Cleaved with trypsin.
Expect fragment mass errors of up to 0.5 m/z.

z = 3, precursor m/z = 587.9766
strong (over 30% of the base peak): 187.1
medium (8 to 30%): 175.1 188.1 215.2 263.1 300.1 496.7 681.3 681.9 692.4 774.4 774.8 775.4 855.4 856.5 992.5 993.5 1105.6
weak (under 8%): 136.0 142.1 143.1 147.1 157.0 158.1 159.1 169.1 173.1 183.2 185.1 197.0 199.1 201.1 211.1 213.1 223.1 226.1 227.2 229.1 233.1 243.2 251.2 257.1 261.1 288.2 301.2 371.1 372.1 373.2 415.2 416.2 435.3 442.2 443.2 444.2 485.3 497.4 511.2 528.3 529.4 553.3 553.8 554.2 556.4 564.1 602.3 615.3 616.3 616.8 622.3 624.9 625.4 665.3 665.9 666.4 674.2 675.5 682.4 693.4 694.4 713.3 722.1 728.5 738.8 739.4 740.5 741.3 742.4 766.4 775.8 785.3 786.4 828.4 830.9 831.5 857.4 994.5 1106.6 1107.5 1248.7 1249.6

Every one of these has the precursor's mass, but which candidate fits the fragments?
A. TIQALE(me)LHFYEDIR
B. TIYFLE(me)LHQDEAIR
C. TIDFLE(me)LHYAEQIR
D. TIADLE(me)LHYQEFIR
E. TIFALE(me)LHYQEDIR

Option D. Compare the matched b and y ions: 6 for A, 6 for B, 8 for C, 17 for D and 7 for E.

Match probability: 0.85
Marked peaks:
- immonium Y, 136.0
- y1+, 175.1
- a2+, 187.1
- b2+, 215.2
- y2+, 288.2
- y3+, 435.3
- y7++, 496.7
- y8++, 553.3
- y9++, 624.9
- y10++, 681.3
- y5+, 692.4
- y12++, 774.4
- y13++, 830.9
- y6+, 855.4
- y6+ isotope, 856.5
- y7+, 992.5
- y7+ isotope, 993.5
- y8+, 1105.6
- y8+ isotope, 1106.6
- y9+, 1248.7
- y9+ isotope, 1249.6